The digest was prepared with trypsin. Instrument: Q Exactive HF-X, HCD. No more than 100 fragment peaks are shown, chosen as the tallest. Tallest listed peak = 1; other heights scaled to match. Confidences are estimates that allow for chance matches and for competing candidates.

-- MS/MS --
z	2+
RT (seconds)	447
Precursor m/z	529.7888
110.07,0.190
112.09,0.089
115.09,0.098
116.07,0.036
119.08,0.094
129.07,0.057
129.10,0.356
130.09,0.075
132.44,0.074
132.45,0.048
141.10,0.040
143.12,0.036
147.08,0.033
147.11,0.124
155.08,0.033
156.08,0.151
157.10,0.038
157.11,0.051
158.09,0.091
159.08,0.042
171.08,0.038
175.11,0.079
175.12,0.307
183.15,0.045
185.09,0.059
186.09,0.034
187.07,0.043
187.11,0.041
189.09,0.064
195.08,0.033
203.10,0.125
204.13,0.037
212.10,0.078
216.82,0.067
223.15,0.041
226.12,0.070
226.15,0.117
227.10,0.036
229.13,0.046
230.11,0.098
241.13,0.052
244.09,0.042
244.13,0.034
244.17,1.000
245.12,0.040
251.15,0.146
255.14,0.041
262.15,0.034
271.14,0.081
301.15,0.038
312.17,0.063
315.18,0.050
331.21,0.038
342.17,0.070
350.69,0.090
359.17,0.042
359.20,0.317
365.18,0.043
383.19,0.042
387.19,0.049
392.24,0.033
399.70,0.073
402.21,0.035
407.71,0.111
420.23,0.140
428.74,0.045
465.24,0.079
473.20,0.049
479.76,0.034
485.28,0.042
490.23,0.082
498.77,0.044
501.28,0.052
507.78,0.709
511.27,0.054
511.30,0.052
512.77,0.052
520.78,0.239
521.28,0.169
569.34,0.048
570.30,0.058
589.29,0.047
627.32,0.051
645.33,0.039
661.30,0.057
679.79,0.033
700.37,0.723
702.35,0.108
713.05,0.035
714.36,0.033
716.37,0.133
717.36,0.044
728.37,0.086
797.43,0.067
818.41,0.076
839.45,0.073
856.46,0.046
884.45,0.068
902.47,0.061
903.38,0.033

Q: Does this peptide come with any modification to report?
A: No modifications to list.

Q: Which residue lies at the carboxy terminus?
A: Arginine [R].

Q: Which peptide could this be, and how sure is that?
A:
- TTRPIGGNSR	98%

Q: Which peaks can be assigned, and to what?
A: 175.12: y1 | 262.15: y2 | 490.23: y5 | 700.37: y7 | 350.69: y7(2+) | 428.74: y8(2+) | 203.10: b2 | 359.20: b3 | 569.34: b5 | 797.43: b8 | 884.45: b9 | 157.11: y1-H2O | 158.09: y1-NH3 | 245.12: y2-NH3 | 839.45: y8-NH3 | 420.23: y8-NH3(2+) | 185.09: b2-H2O | 342.17: b3-NH3 | 175.11: a2 | 331.21: a3 | 856.46: a9 | 520.78: parent-H2O(2+) | 521.28: parent-NH3(2+) | 112.09: imm R-NH3

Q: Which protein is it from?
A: ubiquitinyl hydrolase 1 (A0A0F7SQW2), residues 1126 to 1135.

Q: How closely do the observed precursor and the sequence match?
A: Calculated m/z: 529.7887; error: +0.2 ppm.

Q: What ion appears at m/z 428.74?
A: mz=428.74; ion=y8(2+); description=the last 8 residues (RPIGGNSR), charge 2+

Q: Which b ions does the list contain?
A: b2, b3, b5, b8 and b9.